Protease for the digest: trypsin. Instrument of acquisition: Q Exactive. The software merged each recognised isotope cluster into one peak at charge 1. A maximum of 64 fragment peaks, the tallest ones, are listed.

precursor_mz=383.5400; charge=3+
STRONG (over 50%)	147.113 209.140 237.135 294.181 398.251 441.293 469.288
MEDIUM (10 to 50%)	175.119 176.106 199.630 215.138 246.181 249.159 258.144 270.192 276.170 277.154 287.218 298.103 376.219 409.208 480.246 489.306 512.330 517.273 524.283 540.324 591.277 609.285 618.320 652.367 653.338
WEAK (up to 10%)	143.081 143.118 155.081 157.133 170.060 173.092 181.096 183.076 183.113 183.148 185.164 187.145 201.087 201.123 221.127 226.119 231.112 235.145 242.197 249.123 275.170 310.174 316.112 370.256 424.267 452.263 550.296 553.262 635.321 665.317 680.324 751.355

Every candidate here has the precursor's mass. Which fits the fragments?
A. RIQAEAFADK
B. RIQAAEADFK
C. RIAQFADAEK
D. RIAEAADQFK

Option: B; peptide: RIQAAEADFK.

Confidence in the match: almost certain, 99%
Peak identities:
143.081 int. AA
147.113 y1
173.092 int. AE-CO
183.076 int. AE-H2O
199.630 b3^2
201.087 int. AE
235.145 b4^2
242.197 a2
270.192 b2
276.170 y2-H2O
277.154 y2-NH3
294.181 y2
298.103 int. EAD-H2O
316.112 int. EAD
370.256 a3
398.251 b3
409.208 y3
441.293 a4
452.263 b4-NH3
469.288 b4
480.246 y4
512.330 a5
540.324 b5
591.277 y5-H2O
609.285 y5
680.324 y6
751.355 y7